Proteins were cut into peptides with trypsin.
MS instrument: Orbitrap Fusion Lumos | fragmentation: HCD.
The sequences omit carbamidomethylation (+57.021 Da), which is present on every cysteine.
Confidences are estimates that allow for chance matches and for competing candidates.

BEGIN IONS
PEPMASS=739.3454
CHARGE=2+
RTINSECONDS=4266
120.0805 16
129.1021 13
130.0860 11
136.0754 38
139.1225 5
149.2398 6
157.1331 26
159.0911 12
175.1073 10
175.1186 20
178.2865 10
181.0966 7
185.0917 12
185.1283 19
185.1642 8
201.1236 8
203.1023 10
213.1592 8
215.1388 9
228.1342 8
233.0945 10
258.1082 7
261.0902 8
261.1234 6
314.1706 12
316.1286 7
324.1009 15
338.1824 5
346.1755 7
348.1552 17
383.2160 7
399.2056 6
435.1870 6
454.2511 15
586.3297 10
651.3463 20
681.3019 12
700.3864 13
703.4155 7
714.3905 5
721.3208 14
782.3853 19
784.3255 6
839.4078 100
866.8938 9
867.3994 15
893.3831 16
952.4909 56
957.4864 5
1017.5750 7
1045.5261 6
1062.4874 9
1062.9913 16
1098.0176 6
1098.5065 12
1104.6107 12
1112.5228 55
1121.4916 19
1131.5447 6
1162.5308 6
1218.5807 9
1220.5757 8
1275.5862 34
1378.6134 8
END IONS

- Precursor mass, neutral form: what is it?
  Result 1476.676 Da; calc: (m/z − 1.00728) × 2.

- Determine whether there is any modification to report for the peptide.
  Nope.

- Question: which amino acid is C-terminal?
  R, arginine.

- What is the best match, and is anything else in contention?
  1) TTYCLGMSEFLR 99%

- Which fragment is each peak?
  Imm-F = 120.0805; Imm-Y = 136.0754; a2 = 175.1073; y1 = 175.1186; b2-H2O = 185.0917; b2 = 203.1023; int(YC) = 324.1009; b3-H2O = 348.1552; y5 = 651.3463; y6 = 782.3853; y7 = 839.4078; y8 = 952.4909; y9 = 1112.5228; y10 = 1275.5862

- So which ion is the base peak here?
  The ion y7 gives the peak at m/z 839.4078; it corresponds to the last 7 residues (GMSEFLR), charge 1+.

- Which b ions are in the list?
  b2.

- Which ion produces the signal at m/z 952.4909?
  m/z 952.4909 represents y8, namely the last 8 residues (LGMSEFLR), charge 1+.